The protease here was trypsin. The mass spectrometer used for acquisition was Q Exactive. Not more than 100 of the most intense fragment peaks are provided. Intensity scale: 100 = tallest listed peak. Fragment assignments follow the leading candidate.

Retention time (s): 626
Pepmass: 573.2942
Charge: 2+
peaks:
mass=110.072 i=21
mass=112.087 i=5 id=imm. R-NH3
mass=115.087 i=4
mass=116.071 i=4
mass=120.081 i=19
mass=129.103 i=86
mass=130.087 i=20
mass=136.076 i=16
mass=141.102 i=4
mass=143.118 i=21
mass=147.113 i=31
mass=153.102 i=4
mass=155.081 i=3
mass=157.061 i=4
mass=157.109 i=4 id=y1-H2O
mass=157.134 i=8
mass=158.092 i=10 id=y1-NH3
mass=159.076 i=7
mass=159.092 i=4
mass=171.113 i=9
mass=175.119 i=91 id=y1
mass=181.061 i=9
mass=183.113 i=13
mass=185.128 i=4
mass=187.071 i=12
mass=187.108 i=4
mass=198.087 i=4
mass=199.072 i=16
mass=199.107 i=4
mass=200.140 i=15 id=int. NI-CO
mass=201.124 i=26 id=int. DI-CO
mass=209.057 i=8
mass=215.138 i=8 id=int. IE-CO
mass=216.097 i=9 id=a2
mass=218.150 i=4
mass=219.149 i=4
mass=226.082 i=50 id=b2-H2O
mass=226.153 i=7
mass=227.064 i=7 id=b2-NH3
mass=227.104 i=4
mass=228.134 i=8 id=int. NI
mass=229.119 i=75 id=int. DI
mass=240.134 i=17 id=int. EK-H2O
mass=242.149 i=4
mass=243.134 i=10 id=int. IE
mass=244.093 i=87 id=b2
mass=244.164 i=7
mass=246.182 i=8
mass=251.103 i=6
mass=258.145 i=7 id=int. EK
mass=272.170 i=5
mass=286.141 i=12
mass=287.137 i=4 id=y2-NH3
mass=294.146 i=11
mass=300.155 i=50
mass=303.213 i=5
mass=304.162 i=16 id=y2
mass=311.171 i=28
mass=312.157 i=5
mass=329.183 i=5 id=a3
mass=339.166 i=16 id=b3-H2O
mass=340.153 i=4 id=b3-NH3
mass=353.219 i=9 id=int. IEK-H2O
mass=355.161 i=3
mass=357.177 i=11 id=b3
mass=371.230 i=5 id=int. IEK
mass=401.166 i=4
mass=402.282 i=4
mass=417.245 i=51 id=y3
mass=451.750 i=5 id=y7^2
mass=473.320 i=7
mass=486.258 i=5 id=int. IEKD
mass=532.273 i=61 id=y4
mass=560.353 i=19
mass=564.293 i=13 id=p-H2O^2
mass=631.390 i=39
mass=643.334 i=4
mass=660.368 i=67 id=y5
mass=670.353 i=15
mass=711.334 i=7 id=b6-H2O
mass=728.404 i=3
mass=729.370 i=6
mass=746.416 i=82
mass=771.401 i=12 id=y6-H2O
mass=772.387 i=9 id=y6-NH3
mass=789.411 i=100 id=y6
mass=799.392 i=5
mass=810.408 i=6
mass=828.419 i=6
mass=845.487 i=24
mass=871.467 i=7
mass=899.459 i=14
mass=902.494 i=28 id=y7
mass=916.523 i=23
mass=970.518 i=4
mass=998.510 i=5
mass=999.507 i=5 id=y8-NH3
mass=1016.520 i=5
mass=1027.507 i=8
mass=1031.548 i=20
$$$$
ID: ENIEKDIER, 0.99
Mass error: +1.2 ppm
Explained intensity: 52%
Cleavages seen: 7 of 8